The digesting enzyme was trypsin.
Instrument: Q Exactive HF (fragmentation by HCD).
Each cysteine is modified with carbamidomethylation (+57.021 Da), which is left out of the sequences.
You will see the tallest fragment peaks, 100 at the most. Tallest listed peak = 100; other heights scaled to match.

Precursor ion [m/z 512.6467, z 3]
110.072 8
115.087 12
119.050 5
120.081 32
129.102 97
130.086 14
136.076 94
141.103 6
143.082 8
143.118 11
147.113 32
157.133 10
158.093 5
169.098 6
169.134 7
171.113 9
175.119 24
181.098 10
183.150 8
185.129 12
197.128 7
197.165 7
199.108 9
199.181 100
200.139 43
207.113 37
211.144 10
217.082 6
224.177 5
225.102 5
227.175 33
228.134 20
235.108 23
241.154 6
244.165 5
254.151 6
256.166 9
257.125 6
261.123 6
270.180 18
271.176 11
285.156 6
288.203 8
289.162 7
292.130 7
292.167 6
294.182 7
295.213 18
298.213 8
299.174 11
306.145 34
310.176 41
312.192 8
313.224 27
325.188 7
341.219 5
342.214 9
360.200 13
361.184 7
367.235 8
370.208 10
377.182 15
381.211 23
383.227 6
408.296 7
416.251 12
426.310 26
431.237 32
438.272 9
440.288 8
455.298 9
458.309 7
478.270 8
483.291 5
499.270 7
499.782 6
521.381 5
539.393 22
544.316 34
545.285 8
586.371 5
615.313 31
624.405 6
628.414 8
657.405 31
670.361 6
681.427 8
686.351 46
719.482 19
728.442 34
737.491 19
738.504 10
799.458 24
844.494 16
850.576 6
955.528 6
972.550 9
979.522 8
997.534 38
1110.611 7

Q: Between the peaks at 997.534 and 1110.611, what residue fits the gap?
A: The residue matching the gap of 113.077 is leucine or isoleucine (L/I), residue mass 113.084.

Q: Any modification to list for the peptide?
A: No reportable modification.

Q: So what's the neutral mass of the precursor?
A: Computed: 1534.918 Da. Method: (m/z − 1.00728) × 3.

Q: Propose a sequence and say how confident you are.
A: LLAKLPTIAAYAYK
Confidence in the match: 99%

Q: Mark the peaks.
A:
y1-H2O: 129.102
y1-NH3: 130.086
imm(Y): 136.076
y1: 147.113
a2: 199.181
b2: 227.175
IAA internal: 256.166
y2-H2O: 292.167
LPT-H2O internal: 294.182
b3: 298.213
AAY internal: 306.145
y2: 310.176
LPT internal: 312.192
LAK internal: 313.224
AAYA internal: 377.182
y3: 381.211
PTIA internal: 383.227
b4-H2O: 408.296
b4: 426.310
KLPT internal: 440.288
y9 2+: 499.270
b5-H2O: 521.381
b5: 539.393
y5: 615.313
y6: 686.351
b7-H2O: 719.482
b7: 737.491
b8: 850.576
y9-H2O: 979.522
y9: 997.534
y10: 1110.611

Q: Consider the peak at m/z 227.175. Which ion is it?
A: The annotation at m/z 227.175 is b2, which stands for the first 2 residues (LL), charge 1+.